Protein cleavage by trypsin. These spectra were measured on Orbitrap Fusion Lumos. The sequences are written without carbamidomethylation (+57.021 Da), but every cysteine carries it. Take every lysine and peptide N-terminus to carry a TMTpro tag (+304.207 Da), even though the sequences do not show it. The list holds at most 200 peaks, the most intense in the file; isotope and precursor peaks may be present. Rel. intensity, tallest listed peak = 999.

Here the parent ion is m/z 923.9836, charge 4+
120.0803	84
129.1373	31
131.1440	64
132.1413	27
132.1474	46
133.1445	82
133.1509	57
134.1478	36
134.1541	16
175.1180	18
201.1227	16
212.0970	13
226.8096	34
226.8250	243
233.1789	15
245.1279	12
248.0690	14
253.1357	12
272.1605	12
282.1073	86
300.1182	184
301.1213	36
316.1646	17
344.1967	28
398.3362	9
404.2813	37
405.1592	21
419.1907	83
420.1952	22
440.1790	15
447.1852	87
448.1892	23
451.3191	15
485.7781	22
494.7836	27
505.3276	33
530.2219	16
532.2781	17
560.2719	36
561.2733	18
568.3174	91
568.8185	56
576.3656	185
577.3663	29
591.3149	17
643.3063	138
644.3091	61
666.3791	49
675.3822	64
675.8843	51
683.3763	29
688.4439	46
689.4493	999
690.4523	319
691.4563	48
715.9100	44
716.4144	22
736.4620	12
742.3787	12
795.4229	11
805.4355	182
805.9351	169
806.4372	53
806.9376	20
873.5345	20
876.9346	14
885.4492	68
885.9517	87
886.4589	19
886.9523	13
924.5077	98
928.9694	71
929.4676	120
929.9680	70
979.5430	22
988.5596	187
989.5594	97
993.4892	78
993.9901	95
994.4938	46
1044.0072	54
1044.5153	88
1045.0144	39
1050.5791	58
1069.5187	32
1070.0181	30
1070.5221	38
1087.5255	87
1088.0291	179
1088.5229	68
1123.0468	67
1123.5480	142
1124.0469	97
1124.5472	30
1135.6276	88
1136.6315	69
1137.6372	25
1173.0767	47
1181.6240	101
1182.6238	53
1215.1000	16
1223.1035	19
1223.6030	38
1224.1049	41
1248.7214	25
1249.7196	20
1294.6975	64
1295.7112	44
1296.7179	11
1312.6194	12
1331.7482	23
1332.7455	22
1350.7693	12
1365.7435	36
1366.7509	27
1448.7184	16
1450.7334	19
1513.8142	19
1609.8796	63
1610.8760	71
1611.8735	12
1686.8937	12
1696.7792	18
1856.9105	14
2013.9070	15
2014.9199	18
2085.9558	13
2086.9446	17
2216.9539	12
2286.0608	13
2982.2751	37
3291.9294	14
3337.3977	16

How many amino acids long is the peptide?
It contains 28 residues.

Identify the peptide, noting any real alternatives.
VTAIPSDFITVASTESCPFAIMANEEKR [0.99]

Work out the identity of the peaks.
175.12 = y1 | 736.46 = y3 | 979.54 = y5 | 1050.58 = y6 | 1181.62 = y7 | 591.31 = y7(2+) | 1294.70 = y8 | 1365.74 = y9 | 683.38 = y9(2+) | 805.44 = y11(2+) | 885.45 = y12(2+) | 1856.91 = y13 | 928.97 = y13(2+) | 993.49 = y14(2+) | 1044.01 = y15(2+) | 1087.53 = y16(2+) | 1123.05 = y17(2+) | 1223.10 = y19(2+) | 404.28 = b1 | 505.33 = b2 | 576.37 = b3 | 689.45 = b4 | 873.53 = b6 | 988.56 = b7 | 1135.63 = b8 | 1248.72 = b9 | 876.93 = y12-NH3(2+) | 1331.75 = b10-H2O | 201.12 = internal TV | 245.13 = internal PF | 248.07 = internal SC | 272.16 = internal TVA | 282.11 = internal PSD-H2O | 300.12 = internal PSD | 316.16 = internal PFA | 405.16 = internal CPF | 447.19 = internal PSDF | 560.27 = internal PSDFI | 120.08 = immonium F | 129.14 = tag reporter | 131.14 = tag reporter | 132.14 = tag reporter | 132.15 = tag reporter | 133.14 = tag reporter | 133.15 = tag reporter | 134.15 = tag reporter | 134.15 = tag reporter | 301.12 = internal PSD iso1 | 448.19 = internal PSDF iso1 | 561.27 = internal PSDFI iso1 | 577.37 = b3 iso1 | 690.45 = b4 iso1 | 691.46 = b4 iso2 | 805.94 = y11(2+) iso1 | 806.44 = y11(2+) iso2 | 806.94 = y11(2+) iso3 | 885.95 = y12(2+) iso1 | 886.46 = y12(2+) iso2 | 929.47 = y13(2+) iso1 | 929.97 = y13(2+) iso2 | 989.56 = b7 iso1 | 993.99 = y14(2+) iso1 | 994.49 = y14(2+) iso2 | 1044.52 = y15(2+) iso1 | 1045.01 = y15(2+) iso2 | 1088.03 = y16(2+) iso1 | 1088.52 = y16(2+) iso2 | 1123.55 = y17(2+) iso1 | 1124.05 = y17(2+) iso2 | 1124.55 = y17(2+) iso3 | 1136.63 = b8 iso1 | 1137.64 = b8 iso2 | 1182.62 = y7 iso1 | 1223.60 = y19(2+) iso1 | 1224.10 = y19(2+) iso2 | 1249.72 = b9 iso1 | 1295.71 = y8 iso1 | 1296.72 = y8 iso2 | 1332.75 = b10-H2O iso1 | 1366.75 = y9 iso1

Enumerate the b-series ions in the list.
b1, b2, b3, b4, b6, b7, b8 and b9.

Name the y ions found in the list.
y1, y3, y5, y6, y7, y8, y9, y11, y12, y13, y14, y15, y16, y17 and y19.